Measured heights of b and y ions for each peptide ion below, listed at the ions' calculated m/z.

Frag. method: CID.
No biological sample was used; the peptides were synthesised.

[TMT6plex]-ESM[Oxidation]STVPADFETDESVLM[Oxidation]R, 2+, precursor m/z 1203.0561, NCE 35
359.213 [20][b1]  435.238 [20][y3]  446.245 [82][b2]  593.280 [41][b3]
621.339 [122][y5]  680.312 [20][b4]  750.381 [387][y6]  763.346 [61][y13^2]
781.360 [224][b5]  863.404 [41][y15^2]  880.428 [816][b6]  966.456 [102][y8]
1048.518 [61][b8]  1095.499 [82][y9]  1163.545 [897][b9]  1242.567 [795][y10]
1310.614 [61][b10]  1357.594 [61][y11]  1439.656 [143][b11]  1525.684 [999][y13]
1540.704 [20][b12]  1624.752 [102][y14]  1655.731 [408][b13]  1725.800 [61][y15]
1784.773 [82][b14]  1812.832 [61][y16]  1871.805 [20][b15]  1970.874 [61][b16]

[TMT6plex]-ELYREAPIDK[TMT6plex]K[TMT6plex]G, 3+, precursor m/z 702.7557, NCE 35
359.213 [40][b1]  395.781 [240][y3^2]  396.234 [130][b4^2]  433.297 [30][y2]
453.295 [20][y4^2]  460.756 [50][b5^2]  472.297 [40][b2]  496.274 [40][b6^2]
544.801 [20][b7^2]  558.363 [90][y6^2]  593.882 [110][y7^2]  601.343 [50][b8^2]
635.360 [90][b3]  658.856 [999][b9^2]  736.453 [20][y9^2]  790.555 [430][y3]
791.461 [170][b4]  817.985 [50][y10^2]  837.485 [20][b10^2]  874.527 [100][y11^2]
905.582 [40][y4]  920.504 [40][b5]  991.541 [30][b6]  1115.719 [40][y6]
1186.756 [20][y7]  1201.678 [10][b8]  1315.799 [10][y8]  1316.705 [190][b9]

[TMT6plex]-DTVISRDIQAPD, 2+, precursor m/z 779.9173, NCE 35
231.098 [70][y2]  302.135 [30][y3]  345.197 [130][b1]  430.193 [10][y4]
446.245 [70][b2]  451.269 [50][b6^2]  507.764 [10][y9^2]  508.782 [450][b7^2]
543.277 [100][y5]  545.313 [150][b3]  557.299 [20][y10^2]  565.324 [90][b8^2]
607.822 [60][y11^2]  629.354 [889][b9^2]  658.304 [180][y6]  664.872 [999][b10^2]
713.399 [290][b11^2]  745.429 [70][b5]  814.405 [30][y7]  901.437 [120][y8]
1014.521 [150][y9]  1016.557 [160][b7]  1113.590 [90][y10]  1129.641 [70][b8]
1214.638 [220][y11]  1257.700 [90][b9]  1328.737 [180][b10]

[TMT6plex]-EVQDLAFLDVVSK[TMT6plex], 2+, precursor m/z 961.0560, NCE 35
359.213 [160][b1]  376.276 [120][y1]  445.281 [10][y6^2]  458.281 [130][b2]
463.308 [320][y2]  562.376 [190][y3]  586.340 [140][b3]  661.445 [599][y4]
701.367 [999][b4]  776.472 [280][y5]  814.451 [370][b5]  885.488 [509][b6]
889.556 [280][y6]  1032.556 [340][b7]  1036.624 [410][y7]  1107.661 [420][y8]
1145.640 [240][b8]  1220.745 [789][y9]  1260.667 [669][b9]  1335.772 [170][y10]
1359.736 [180][b10]  1458.804 [190][b11]  1463.831 [140][y11]  1545.836 [50][b12]
1562.899 [140][y12]

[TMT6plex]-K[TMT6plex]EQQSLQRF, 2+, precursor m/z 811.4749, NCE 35
322.187 [44][y2]  450.246 [59][y3]  453.743 [15][y7^2]  486.798 [73][b4^2]
518.265 [15][y8^2]  530.314 [206][b5^2]  563.330 [118][y4]  586.856 [235][b6^2]
587.428 [573][b1]  650.362 [764][y5]  716.471 [720][b2]  728.935 [999][b8^2]
778.421 [426][y6]  844.529 [162][b3]  906.479 [838][y7]  972.588 [250][b4]
1035.522 [455][y8]  1059.620 [147][b5]  1172.704 [206][b6]  1300.763 [250][b7]

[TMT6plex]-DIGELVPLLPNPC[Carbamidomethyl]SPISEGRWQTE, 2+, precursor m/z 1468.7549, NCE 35
458.281 [40][b2]  515.303 [60][b3]  644.345 [440][b4]  757.429 [669][b5]
776.369 [90][y6]  856.498 [999][b6]  879.399 [10][y15^2]  905.411 [20][y7]
953.551 [40][b7]  992.443 [70][y8]  1041.010 [10][y18^2]  1066.635 [230][b8]
1179.719 [280][b9]  1187.635 [30][b20^2]  1202.580 [110][y10]  1280.675 [20][b21^2]
1289.612 [70][y11]  1344.704 [60][b22^2]  1390.814 [60][b11]  1395.228 [40][b23^2]
1546.695 [250][y13]  1660.738 [40][y14]  1734.930 [10][b14]  1757.791 [939][y15]
1870.875 [140][y16]  1945.067 [20][b16]  1983.959 [20][y17]

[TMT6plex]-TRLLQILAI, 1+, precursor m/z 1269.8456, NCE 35
487.319 [94][b2]  600.403 [24][b3]  670.450 [12][y6]  713.487 [329][b4]
783.534 [12][y7]  841.546 [188][b5]  939.635 [118][y8]  954.630 [200][b6]
1067.714 [435][b7]  1138.751 [999][b8]

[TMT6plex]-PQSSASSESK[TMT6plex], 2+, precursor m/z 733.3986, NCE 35
327.223 [50][b1]  376.276 [320][y1]  455.282 [390][b2]  462.745 [90][y7^2]
463.308 [999][y2]  506.261 [30][y8^2]  542.314 [380][b3]  570.291 [60][y9^2]
592.350 [190][y3]  629.346 [410][b4]  679.382 [909][y4]  700.383 [889][b5]
766.414 [500][y5]  787.415 [390][b6]  837.452 [619][y6]  874.447 [150][b7]
924.484 [649][y7]  1003.489 [819][b8]  1011.516 [529][y8]  1090.521 [180][b9]
1139.574 [130][y9]

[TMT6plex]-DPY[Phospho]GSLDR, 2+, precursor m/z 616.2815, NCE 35
175.119 [40][y1]  274.145 [10][y5^2]  290.146 [30][y2]  345.197 [929][b1]
403.230 [20][y3]  444.187 [30][y7^2]  490.262 [10][y4]  547.283 [30][y5]
685.280 [30][b3]  742.301 [20][b4]  790.313 [30][y6]  829.333 [20][b5]
887.366 [999][y7]  942.417 [40][b6]  1057.444 [290][b7]

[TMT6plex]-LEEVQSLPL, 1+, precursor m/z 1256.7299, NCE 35
472.297 [20][b2]  601.339 [50][b3]  700.408 [90][b4]  828.466 [160][b5]
914.483 [20][y8]  915.498 [280][b6]  1028.583 [999][b7]  1125.635 [290][b8]

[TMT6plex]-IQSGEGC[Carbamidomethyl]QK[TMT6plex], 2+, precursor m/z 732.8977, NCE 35
343.254 [689][b1]  361.197 [40][y4^2]  376.276 [719][y1]  425.718 [40][y5^2]
471.313 [659][b2]  497.745 [50][y7^2]  504.334 [390][y2]  558.345 [490][b3]
561.774 [70][y8^2]  615.366 [300][b4]  664.365 [260][y3]  721.386 [999][y4]
744.409 [709][b5]  801.430 [190][b6]  850.429 [180][y5]  907.451 [639][y6]
961.461 [270][b7]  994.482 [959][y7]  1089.520 [370][b8]  1122.541 [929][y8]

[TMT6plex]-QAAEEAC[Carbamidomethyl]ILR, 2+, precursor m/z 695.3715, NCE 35
288.203 [40][y2]  358.229 [619][b1]  381.202 [10][y6^2]  401.287 [160][y3]
429.266 [370][b2]  500.303 [310][b3]  561.318 [90][y4]  629.346 [599][b4]
632.355 [969][y5]  758.388 [769][b5]  761.397 [509][y6]  829.425 [310][b6]
890.440 [270][y7]  961.477 [549][y8]  989.456 [450][b7]  1032.514 [999][y9]
1102.540 [340][b8]  1215.624 [370][b9]

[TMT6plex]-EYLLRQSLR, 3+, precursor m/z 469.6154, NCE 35
175.119 [320][y1]  288.203 [80][y2]  359.213 [20][b1]  375.235 [330][y3]
386.743 [40][y6^2]  443.285 [50][y7^2]  452.776 [350][b5^2]  503.294 [689][y4]
516.806 [519][b6^2]  524.817 [30][y8^2]  560.322 [999][b7^2]  616.864 [839][b8^2]
772.479 [10][y6]  904.545 [50][b5]  1032.604 [10][b6]  1119.636 [60][b7]

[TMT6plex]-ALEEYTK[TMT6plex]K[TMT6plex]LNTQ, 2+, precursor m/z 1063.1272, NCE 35
301.207 [10][b1]  414.291 [60][b2]  543.334 [160][b3]  645.911 [20][y7^2]
647.376 [10][b7^2]  672.377 [150][b4]  727.443 [90][y8^2]  791.964 [110][y9^2]
826.005 [470][b8^2]  832.509 [120][y5]  835.440 [120][b5]  856.485 [60][y10^2]
882.547 [569][b9^2]  913.027 [130][y11^2]  936.488 [110][b6]  939.569 [999][b10^2]
990.093 [450][b11^2]  1189.767 [80][y6]  1290.815 [110][y7]  1293.745 [100][b7]
1453.878 [150][y8]  1582.921 [100][y9]  1651.003 [40][b8]  1711.963 [50][y10]
1764.087 [20][b9]  1825.047 [60][y11]